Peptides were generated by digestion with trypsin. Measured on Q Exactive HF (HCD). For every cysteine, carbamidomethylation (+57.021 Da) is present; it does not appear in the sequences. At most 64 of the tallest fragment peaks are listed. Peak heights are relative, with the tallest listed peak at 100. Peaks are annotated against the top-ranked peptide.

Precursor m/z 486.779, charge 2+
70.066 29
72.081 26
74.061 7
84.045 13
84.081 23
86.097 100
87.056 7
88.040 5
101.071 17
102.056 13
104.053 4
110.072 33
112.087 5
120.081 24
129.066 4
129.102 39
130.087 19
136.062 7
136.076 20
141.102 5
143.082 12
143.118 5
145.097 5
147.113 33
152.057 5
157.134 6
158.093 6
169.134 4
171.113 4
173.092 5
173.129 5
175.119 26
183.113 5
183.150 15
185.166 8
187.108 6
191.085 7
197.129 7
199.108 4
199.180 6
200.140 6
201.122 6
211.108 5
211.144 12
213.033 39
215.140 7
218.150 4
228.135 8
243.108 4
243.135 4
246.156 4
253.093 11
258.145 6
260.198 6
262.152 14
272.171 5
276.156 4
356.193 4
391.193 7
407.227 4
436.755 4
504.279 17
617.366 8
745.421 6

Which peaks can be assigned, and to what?
175.119 → y1
262.152 → y2
391.193 → y3
504.279 → y4
617.366 → y5
745.421 → y6
228.135 → b2
356.193 → b3
158.093 → y1-NH3
211.108 → b2-NH3
200.140 → a2
84.045 → imm(E-H2O)
86.097 → imm(L/I)
87.056 → imm(N)
101.071 → imm(Q)
102.056 → imm(E)
112.087 → imm(R-NH3)

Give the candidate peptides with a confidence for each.
LNQLIESR
Assignment confidence: 0.99

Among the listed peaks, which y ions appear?
y1, y2, y3, y4, y5 and y6.